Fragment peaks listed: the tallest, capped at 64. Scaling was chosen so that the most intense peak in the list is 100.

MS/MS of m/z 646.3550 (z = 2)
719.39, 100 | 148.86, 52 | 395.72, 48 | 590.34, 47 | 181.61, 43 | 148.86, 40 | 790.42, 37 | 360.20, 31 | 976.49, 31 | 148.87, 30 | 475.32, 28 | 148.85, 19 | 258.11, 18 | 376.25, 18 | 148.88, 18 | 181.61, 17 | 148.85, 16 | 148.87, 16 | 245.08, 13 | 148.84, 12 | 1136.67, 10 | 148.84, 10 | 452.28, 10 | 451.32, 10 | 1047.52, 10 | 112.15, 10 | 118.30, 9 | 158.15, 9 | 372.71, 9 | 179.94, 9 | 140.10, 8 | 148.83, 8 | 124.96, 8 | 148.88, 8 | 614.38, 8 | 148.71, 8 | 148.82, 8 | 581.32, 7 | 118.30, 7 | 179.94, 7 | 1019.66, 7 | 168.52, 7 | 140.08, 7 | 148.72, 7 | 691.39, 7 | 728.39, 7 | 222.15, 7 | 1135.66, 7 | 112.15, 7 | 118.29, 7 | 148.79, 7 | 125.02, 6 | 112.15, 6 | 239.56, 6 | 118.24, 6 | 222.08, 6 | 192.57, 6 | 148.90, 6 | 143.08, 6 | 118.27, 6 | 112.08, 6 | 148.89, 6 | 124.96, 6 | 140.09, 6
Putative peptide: (tmtpro)-AVDEAADALL
Match confidence: 99%
PTMs: a TMTpro tag on the N-terminus | Calculated monoisotopic mass: 1290.6992 Da | Mass error: -2.9 ppm | Share of listed intensity explained: 31% | Cleavages seen: 7 of 9 | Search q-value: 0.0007 | Protein: MICOS complex subunit MIC60 (IMMT, Q16891) | Residues: 287-296 | Measured neutral mass: 1290.695 Da | Cleavage: one end was not made by the enzyme
Assigned peaks:
719.39, 100 = b4 | 148.86, 52 = ? | 395.72, 48 = ? | 590.34, 47 = b3 | 181.61, 43 = ? | 148.86, 40 = ? | 790.42, 37 = b5 | 360.20, 31 = ? | 976.49, 31 = b7 | 148.87, 30 = ? | 475.32, 28 = b2 | 148.85, 19 = ? | 258.11, 18 = AAD internal | 376.25, 18 = b1 | 148.88, 18 = ? | 181.61, 17 = ? | 148.85, 16 = ? | 148.87, 16 = ? | 245.08, 13 = ? | 148.84, 12 = ? | 1136.67, 10 = ? | 148.84, 10 = ? | 452.28, 10 = ? | 451.32, 10 = ? | 1047.52, 10 = b8 | 112.15, 10 = ? | 118.30, 9 = ? | 158.15, 9 = ? | 372.71, 9 = ? | 179.94, 9 = ? | 140.10, 8 = ? | 148.83, 8 = ? | 124.96, 8 = ? | 148.88, 8 = ? | 614.38, 8 = ? | 148.71, 8 = ? | 148.82, 8 = ? | 581.32, 7 = ? | 118.30, 7 = ? | 179.94, 7 = ? | 1019.66, 7 = ? | 168.52, 7 = ? | 140.08, 7 = ? | 148.72, 7 = ? | 691.39, 7 = a4 | 728.39, 7 = ? | 222.15, 7 = ? | 1135.66, 7 = ? | 112.15, 7 = ? | 118.29, 7 = ? | 148.79, 7 = ? | 125.02, 6 = ? | 112.15, 6 = ? | 239.56, 6 = ? | 118.24, 6 = ? | 222.08, 6 = ? | 192.57, 6 = ? | 148.90, 6 = ? | 143.08, 6 = ? | 118.27, 6 = ? | 112.08, 6 = ? | 148.89, 6 = ? | 124.96, 6 = ? | 140.09, 6 = ?

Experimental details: Taxonomy: Homo sapiens. The sample: material: Merkel cell carcinoma cells. Cleaved with trypsin. Spectra were acquired by HCD fragmentation; the instrument was Orbitrap Eclipse.